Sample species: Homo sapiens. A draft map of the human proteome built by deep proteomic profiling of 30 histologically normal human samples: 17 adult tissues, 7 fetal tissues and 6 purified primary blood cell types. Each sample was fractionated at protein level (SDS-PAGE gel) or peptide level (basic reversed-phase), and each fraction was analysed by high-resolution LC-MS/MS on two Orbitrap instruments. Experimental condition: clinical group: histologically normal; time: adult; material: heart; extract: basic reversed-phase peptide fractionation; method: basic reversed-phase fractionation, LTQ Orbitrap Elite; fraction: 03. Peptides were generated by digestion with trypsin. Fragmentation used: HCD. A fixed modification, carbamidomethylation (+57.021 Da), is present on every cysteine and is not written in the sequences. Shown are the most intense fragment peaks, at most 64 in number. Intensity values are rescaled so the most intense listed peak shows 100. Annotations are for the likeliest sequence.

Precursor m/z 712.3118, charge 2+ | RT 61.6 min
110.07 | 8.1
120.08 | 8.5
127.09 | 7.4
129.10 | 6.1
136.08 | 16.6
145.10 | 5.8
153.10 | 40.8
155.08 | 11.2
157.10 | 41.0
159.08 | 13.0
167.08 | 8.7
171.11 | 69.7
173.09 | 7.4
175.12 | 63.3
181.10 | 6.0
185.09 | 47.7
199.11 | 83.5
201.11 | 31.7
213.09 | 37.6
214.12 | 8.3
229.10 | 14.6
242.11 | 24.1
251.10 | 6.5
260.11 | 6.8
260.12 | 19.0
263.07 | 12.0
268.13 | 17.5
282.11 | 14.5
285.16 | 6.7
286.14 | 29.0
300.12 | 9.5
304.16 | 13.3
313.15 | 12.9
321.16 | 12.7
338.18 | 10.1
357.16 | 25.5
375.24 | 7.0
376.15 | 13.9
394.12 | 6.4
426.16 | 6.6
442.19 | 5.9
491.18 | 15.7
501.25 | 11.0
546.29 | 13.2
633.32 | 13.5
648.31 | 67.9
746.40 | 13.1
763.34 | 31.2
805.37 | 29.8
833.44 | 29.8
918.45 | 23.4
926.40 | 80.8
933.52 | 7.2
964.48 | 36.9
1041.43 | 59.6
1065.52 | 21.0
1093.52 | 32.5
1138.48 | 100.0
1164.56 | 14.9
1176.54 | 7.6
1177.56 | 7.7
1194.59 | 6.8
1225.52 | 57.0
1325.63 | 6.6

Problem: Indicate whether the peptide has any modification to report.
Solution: No, nothing to report.

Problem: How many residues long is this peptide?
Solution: Its length is 11 residues.

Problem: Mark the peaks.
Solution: y1 at 175.12, y2 at 338.18, y3 at 501.25, y4 at 648.31, y5 at 763.34, y6 at 926.40, y7 at 1041.43, y8 at 1138.48, y9 at 1225.52, b2 at 199.11, b3 at 286.14, y2-NH3 at 321.16, b2-H2O at 181.10, b3-H2O at 268.13, a2 at 171.11, int PS-CO at 157.10, int PS-H2O at 167.08, int PS at 185.09, int PD at 213.09, int SPD-H2O at 282.11, int SPD at 300.12, int PDY at 376.15, int DYD at 394.12, int YDF at 426.16, int PDYD at 491.18, immonium F at 120.08, immonium Y at 136.08

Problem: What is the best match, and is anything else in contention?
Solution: TPSPDYDFYYR, very strong, 99%

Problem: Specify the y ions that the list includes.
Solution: y1, y2, y3, y4, y5, y6, y7, y8 and y9.

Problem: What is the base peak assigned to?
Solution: The peak at m/z 1138.48 is assigned to y8, which represents the last 8 residues (PDYDFYYR), charge 1+.